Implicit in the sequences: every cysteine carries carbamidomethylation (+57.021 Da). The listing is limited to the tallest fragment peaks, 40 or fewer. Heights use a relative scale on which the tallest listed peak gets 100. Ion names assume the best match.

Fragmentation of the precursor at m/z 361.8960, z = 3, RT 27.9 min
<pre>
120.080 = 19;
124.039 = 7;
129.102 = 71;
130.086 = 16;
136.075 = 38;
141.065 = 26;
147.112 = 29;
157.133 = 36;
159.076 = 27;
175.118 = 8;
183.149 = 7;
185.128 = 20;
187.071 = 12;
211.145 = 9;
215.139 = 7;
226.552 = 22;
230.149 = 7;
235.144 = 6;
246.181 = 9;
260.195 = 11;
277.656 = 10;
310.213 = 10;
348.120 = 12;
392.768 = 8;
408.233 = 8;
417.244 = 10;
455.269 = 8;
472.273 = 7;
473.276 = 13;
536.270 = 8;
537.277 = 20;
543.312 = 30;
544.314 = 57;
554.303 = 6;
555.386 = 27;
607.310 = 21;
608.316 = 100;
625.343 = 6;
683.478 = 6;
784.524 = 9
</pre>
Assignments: {"129.102": "y1-H2O+", "130.086": "y1-NH3+", "147.112": "y1+", "159.076": "a2+", "187.071": "b2+", "246.181": "y2+", "392.768": "y7++", "555.386": "y5+", "683.478": "y6+", "784.524": "y7+"}
Candidate: GEITKPLVVK [almost certain, 99%]
Calculated monoisotopic mass: 1082.6699 Da | Precursor error: -3.5 ppm | Bond coverage: 6 of 9 | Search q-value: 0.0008 | Protein match: Large ribosomal subunit protein uL15 (rplO, H9UD78) | Protein positions: 120-129 | Precursor neutral mass: 1082.666 Da

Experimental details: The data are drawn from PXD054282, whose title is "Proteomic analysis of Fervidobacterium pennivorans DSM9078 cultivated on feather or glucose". The sample was taken from Fervidobacterium pennivorans DSM 9078. Experimental condition: strain: DSM 9078; genome: CP003260. Protein digestion was performed with trypsin. Recorded on Orbitrap Exploris 480.